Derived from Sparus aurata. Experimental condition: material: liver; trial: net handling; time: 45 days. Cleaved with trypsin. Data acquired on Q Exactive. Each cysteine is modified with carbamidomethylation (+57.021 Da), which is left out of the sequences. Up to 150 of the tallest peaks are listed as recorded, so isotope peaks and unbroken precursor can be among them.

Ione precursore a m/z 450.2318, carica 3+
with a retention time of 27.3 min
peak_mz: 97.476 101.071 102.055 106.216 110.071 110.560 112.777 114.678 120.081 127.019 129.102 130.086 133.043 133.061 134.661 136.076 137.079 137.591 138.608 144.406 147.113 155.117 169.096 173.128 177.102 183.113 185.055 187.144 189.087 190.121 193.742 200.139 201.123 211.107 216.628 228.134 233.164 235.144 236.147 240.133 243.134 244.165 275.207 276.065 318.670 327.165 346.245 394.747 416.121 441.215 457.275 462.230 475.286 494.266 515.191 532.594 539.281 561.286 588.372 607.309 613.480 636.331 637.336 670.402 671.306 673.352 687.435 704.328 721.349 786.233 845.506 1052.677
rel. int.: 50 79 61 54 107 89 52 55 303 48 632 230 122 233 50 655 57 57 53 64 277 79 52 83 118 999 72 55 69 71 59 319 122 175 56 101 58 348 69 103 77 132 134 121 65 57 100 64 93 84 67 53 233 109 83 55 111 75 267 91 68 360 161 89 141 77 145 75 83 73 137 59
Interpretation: EVDCGTVLEAKK [almost certain, 99%]
Mods: only the fixed ones | Calculated monoisotopic mass: 1347.6704 Da | Intensity explained: 29% | Source protein: Soluble scavenger receptor cysteine-rich domain-containing protein SSC5D (LOC115573554, A0A671VY82) | Residues: 70-81 | Observed mass: 1347.674 Da
Fragment matches: 102.055 a1, 129.102 y1-H2O, 130.086 y1-NH3, 133.043 C(cam) immonium, 147.113 y1, 201.123 a2, 211.107 b2-H2O, 275.207 y2, 346.245 y3, 394.747 y7^2+, 457.275 y4-H2O, 475.286 y4, 494.266 y9-H2O^2+, 588.372 y5, 687.435 y6, 845.506 y8